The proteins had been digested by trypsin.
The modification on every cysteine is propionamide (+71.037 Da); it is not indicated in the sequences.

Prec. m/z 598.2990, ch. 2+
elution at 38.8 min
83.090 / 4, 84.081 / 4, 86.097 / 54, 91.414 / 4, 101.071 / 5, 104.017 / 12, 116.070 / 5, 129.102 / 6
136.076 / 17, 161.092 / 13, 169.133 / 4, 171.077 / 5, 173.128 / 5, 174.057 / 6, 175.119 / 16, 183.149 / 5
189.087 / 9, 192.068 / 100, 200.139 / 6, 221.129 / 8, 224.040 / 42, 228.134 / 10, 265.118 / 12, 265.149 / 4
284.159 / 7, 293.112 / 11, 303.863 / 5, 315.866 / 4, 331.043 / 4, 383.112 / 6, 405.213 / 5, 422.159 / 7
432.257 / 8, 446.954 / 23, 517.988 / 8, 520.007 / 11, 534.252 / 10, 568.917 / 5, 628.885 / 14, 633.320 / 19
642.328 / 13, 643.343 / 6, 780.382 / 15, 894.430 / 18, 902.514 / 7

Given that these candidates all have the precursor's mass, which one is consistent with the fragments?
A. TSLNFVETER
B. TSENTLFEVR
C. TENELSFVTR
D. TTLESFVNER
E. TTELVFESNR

It's A: TSLNFVETER. How many b and y ions match? 7 for A, 2 for B, 1 for C, 1 for D and 1 for E.

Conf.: 0.99
Fragment matches:
* 86.097 = imm. L/I
* 161.092 = a2
* 171.077 = b2-H2O
* 175.119 = y1
* 189.087 = b2
* 284.159 = b3-H2O
* 405.213 = y3
* 534.252 = y4
* 633.320 = y5
* 780.382 = y6
* 894.430 = y7